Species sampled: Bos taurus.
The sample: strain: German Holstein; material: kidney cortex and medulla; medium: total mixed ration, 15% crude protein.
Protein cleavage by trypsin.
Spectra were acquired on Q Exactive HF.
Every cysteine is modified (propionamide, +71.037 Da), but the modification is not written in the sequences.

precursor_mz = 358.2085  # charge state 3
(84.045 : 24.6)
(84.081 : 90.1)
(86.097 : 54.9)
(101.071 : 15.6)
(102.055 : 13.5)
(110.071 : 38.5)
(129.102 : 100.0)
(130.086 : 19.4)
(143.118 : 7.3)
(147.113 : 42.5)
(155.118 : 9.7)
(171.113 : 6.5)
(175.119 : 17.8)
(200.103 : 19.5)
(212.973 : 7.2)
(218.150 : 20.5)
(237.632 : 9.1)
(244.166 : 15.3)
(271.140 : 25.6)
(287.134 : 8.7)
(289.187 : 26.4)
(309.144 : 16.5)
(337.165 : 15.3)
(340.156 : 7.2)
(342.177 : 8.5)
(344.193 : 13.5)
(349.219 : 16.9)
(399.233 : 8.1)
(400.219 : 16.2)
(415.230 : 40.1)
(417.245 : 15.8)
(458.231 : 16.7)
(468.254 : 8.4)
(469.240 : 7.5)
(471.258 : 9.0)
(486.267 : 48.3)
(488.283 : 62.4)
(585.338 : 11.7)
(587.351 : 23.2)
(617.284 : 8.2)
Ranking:
- KSQAAVAQAAK, probability 0.99
PTMs: none | Calculated mass: 1071.6037 Da | Matched intensity: 70% | Backbone bonds with an ion: 8 of 10 | From protein: Mitochondrial proton/calcium exchanger protein (LETM1, Q0VCA3) | Protein's organism: Bos taurus | Residues whose order the peaks leave open: K1-Q3
Peak annotations: {"immonium Q-NH3": 84.045, "immonium K-NH3": 84.081, "immonium Q": 101.071, "y1-H2O": 129.102, "y1-NH3": 130.086, "y1": 147.113, "y2": 218.150, "int QAA": 271.140, "int SQA": 287.134, "y3": 289.187, "int AQAA": 342.177, "b3": 344.193, "y4-H2O": 399.233, "y4-NH3": 400.219, "b4": 415.230, "y4": 417.245, "b5-H2O": 468.254, "b5-NH3": 469.240, "y5-NH3": 471.258, "b5": 486.267, "y5": 488.283, "b6": 585.338, "y6": 587.351}